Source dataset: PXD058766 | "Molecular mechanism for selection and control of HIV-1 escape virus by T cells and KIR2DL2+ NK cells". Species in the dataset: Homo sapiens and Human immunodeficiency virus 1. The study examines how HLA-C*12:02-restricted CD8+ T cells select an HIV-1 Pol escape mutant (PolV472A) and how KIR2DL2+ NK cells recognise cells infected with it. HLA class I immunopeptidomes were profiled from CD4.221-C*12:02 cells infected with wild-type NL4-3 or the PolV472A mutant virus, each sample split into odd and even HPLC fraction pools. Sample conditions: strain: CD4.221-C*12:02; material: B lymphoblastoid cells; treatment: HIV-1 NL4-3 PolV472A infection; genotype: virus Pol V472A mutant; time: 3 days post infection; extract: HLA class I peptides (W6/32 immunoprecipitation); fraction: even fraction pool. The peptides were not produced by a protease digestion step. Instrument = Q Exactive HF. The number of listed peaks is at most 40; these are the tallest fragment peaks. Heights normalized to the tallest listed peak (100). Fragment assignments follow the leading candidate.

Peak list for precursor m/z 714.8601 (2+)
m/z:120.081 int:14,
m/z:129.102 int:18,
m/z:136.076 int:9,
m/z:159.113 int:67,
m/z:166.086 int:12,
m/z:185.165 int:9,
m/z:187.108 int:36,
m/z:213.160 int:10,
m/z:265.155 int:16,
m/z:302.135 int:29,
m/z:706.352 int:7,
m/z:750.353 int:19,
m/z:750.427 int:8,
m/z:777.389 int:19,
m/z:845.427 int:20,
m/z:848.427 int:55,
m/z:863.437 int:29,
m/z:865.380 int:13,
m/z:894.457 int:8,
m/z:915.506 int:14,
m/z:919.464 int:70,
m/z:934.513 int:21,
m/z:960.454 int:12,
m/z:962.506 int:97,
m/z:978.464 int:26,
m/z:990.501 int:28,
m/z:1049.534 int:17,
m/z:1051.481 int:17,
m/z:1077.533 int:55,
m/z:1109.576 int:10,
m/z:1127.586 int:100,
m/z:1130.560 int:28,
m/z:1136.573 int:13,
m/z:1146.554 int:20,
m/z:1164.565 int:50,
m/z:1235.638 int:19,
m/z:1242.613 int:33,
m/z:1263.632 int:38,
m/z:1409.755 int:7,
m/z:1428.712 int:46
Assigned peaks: 166.086 = y1, 265.155 = y2, 915.506 = y8, 1127.586 = y10, 1242.613 = y11, 187.108 = b2, 302.135 = b3, 1051.481 = b10, 1164.565 = b11, 1263.632 = b12, 1109.576 = y10-H2O, 1146.554 = b11-H2O, 159.113 = a2, 1136.573 = a11, 1235.638 = a12, 706.352 = parent-NH3(2+), 1428.712 = parent, 185.165 = int. LV-CO, 213.160 = int. LV, 120.081 = F immonium
Call: SVDPDSHQGKLVF
ID confidence: 99%
Chemical formula: C63H97N17O21
Calculated mass: 1427.7045 Da
Intensity explained: 50%
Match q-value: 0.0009
Source protein: Glutamine--tRNA ligase (QARS1, P47897)
Residues: 750-762
Precursor neutral mass: 1427.706 Da
Order not shown by the fragments: S1-V2, P4-D5, S6-K10